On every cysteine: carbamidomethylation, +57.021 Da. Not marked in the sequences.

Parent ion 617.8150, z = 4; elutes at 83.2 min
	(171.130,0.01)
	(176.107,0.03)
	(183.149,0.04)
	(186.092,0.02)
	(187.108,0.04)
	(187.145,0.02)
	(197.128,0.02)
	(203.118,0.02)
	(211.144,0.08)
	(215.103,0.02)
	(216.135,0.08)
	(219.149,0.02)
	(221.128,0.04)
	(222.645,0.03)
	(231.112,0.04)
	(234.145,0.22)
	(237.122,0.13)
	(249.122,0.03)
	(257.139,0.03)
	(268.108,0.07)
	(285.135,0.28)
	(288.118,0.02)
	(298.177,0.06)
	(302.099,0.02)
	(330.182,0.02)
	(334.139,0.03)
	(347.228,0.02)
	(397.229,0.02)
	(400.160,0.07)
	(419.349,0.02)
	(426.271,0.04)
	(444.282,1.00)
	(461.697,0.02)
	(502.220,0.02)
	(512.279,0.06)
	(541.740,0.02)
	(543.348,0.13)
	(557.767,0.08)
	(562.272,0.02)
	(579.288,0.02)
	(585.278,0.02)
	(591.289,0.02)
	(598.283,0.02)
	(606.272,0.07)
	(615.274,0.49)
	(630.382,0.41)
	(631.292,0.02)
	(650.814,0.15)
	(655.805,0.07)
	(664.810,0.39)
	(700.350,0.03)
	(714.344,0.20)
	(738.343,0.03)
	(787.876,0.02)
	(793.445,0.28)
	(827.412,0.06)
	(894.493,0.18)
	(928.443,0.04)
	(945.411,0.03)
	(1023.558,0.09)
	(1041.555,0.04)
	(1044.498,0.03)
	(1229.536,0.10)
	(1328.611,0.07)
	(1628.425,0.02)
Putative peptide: FHDGKELTADDVVFTYSVPLSK
Posterior probability: 99%
Modifications: none
Calculated mass: 2467.2271 Da
Bonds covered: 16 of 21
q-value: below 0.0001
Organism: Bacillus subtilis
Precursor neutral mass: 2467.231 Da
Order taken from the database: F1-H2, G4-K5, E6-L7, A9-D10, S21-K22
Peak annotations: y4 at 444.282; b11++ at 615.274; y6 at 630.382; b12++ at 664.810; y7 at 793.445; b2 at 285.135; y2 at 234.145; b13++ at 714.344; y8 at 894.493; y5 at 543.348; b11 at 1229.536; y9-H2O at 1023.558; int PL at 211.144; y2-H2O at 216.135; b10++ at 557.767; b12-H2O++ at 655.805; b11-H2O++ at 606.272; b12 at 1328.611; b3 at 400.160; int PLS at 298.177; b7 at 827.412; y9-H2O++ at 512.279; y9 at 1041.555; y4-H2O at 426.271; b8 at 928.443; int PL-CO at 183.149; int FT-CO at 221.128; int FT-H2O at 231.112; int SV at 187.108; int FT at 249.122; y4++ at 222.645; a2 at 257.139; int ADD at 302.099; b14++ at 787.876; y3 at 347.228; int TAD at 288.118; y7++ at 397.229; b5 at 585.278; int VP at 197.128; int DV at 215.103

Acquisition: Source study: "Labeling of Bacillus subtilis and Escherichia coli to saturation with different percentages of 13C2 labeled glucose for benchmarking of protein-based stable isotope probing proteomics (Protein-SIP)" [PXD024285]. Organisms in this study: Escherichia coli and Bacillus subtilis subsp. subtilis 6051-HGW. Recorded for this sample: strain: ATCC 6051; material: cells; medium: Bacillus minimal medium with glucose; treatment: glucose-2-13C labeling; dose: 0% 13C2 glucose (natural abundance). Proteins were digested with trypsin. Fragment spectra were generated by HCD and measured on Q Exactive Plus.